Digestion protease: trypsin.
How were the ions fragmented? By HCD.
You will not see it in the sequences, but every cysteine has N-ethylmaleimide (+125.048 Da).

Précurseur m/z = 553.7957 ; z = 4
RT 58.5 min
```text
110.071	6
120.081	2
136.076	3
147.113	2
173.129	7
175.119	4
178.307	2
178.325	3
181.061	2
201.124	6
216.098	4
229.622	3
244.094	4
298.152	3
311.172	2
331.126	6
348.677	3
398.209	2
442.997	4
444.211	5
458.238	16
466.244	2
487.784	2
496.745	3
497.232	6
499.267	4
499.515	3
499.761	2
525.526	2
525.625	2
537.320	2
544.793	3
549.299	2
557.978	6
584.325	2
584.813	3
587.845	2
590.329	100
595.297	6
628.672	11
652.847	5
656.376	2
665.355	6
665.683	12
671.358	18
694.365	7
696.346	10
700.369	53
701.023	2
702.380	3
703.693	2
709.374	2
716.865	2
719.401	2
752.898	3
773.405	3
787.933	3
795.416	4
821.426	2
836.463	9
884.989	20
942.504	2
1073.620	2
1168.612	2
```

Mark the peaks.
y1+ +R 175.119, y4+ +PAD 458.238, y4++ 229.622, y5+ +H 595.297, y5++ 298.152, y6+ +T 696.346, y6++ 348.677, y7+ +V 795.416, y7++ 398.209, y10+ +PYL 1168.612, y10++ 584.813, y12++ +RL 719.401, y13++ +H 787.933, y13+++ 525.625, y14++ +P 836.463, y14+++ 557.978, y15++ +P 884.989, y15+++ 590.329, y16++ +D 942.504, y16+++ 628.672, y17+++ +Q 671.358, y18+++ +S 700.369, y18++++ 525.526, b2+ +IS 201.124, b4+ +QD 444.211, b8++ 466.244, b11++ +LPY 652.847, b3-H2O+ 311.172, a2+ 173.129, p-H2O++++ 549.299, internal SQ 216.098, internal QD 244.094, internal SQD 331.126, imm(H) 110.071, imm(Y) 136.076

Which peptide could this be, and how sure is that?
ISQDPPHRLPYLVTHPADR
ID confidence: 99%